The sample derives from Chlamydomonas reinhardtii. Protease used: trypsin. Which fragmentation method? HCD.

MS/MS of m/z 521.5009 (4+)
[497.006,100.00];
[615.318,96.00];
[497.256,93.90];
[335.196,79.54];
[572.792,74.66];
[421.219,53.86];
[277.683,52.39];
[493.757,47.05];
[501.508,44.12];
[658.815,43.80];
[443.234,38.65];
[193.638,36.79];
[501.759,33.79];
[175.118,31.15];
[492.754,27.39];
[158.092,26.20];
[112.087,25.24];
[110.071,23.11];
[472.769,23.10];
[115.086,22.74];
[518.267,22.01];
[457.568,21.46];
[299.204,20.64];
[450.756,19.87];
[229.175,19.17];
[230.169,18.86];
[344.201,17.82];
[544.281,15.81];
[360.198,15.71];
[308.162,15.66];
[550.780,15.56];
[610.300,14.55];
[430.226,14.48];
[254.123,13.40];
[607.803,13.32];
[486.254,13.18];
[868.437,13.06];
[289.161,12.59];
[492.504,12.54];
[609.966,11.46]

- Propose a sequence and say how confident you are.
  {"[+229.1629]-RVS[+79.9663]DGDGTTGGRPSAAGGR": "99%"}

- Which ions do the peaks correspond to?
  112.087 is R-NH3 immonium | 158.092 is y1-NH3 | 175.118 is y1 | 193.638 is b1++ | 230.169 is whole tag | 277.683 is b3-H3PO4++ | 289.161 is y3 | 308.162 is y7++ | 335.196 is b4-H3PO4++ | 360.198 is y4 | 421.219 is b6-H3PO4++ | 443.234 is y10++ | 493.757 is y11++ | 497.006 is precursor-H3PO4++++ | 497.256 is precursor-H3PO4++++ isotope | 518.267 is y6 | 544.281 is y12++ | 550.780 is b9-H3PO4++ | 572.792 is y13++ | 607.803 is b11-H3PO4++ | 615.318 is y7 | 658.815 is y15++ | 868.437 is y10-NH3

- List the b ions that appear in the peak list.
  b1.

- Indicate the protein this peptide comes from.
  Aurora kinase (CHLRE_12g529550v5, Q9LLJ1), residues 405 to 423.

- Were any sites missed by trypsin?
  The chain stayed uncut after R1, which makes 1.

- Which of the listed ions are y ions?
  y1, y3, y4, y6, y7, y10, y11, y12, y13 and y15.